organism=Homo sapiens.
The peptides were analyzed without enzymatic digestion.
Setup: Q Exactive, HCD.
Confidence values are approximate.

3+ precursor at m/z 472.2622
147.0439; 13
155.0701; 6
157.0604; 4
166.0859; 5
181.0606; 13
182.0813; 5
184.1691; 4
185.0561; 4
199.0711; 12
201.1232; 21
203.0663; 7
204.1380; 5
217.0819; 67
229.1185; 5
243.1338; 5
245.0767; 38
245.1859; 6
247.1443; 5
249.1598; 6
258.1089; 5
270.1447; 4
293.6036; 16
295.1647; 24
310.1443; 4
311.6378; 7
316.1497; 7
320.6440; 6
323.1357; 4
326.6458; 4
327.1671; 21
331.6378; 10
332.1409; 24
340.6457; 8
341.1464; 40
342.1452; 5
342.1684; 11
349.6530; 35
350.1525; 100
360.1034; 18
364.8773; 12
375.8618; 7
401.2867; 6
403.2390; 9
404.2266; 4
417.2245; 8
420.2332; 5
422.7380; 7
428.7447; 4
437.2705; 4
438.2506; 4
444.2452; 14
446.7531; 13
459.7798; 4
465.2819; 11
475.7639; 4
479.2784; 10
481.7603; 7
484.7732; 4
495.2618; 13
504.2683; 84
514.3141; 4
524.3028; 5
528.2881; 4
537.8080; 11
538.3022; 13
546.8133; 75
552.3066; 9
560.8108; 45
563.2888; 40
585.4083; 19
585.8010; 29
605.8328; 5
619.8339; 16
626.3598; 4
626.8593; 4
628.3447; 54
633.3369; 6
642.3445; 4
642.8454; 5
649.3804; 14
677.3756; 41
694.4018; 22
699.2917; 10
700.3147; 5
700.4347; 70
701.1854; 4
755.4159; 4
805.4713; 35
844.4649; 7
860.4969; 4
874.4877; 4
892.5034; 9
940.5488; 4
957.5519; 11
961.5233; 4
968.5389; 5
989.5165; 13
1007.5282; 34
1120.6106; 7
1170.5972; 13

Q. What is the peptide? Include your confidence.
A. YPRFLKSDIYL
Estimated confidence: confident

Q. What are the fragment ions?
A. 295.1647 is y(2)+, 316.1497 is int SDI, 403.2390 is b(6)++, 417.2245 is b(3)+, 444.2452 is int LKSD, 446.7531 is b(7)++, 495.2618 is b(8)-H2O++, 504.2683 is b(8)++, 514.3141 is int PRFL, 560.8108 is b(9)++, 626.3598 is y(10)++, 626.8593 is y(10)++ isotope, 633.3369 is b(10)-H2O++, 642.3445 is b(10)++, 642.8454 is b(10)++ isotope, 649.3804 is a(5)+, 677.3756 is b(5)+, 805.4713 is b(6)+, 874.4877 is b(7)-H2O+, 892.5034 is b(7)+, 989.5165 is b(8)-H2O+, 1007.5282 is b(8)+, 1120.6106 is b(9)+

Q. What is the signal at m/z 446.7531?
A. m/z 446.7531 is b(7)++: the first 7 residues (YPRFLKS), charge 2+.

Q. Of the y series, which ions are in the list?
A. y2 and y10.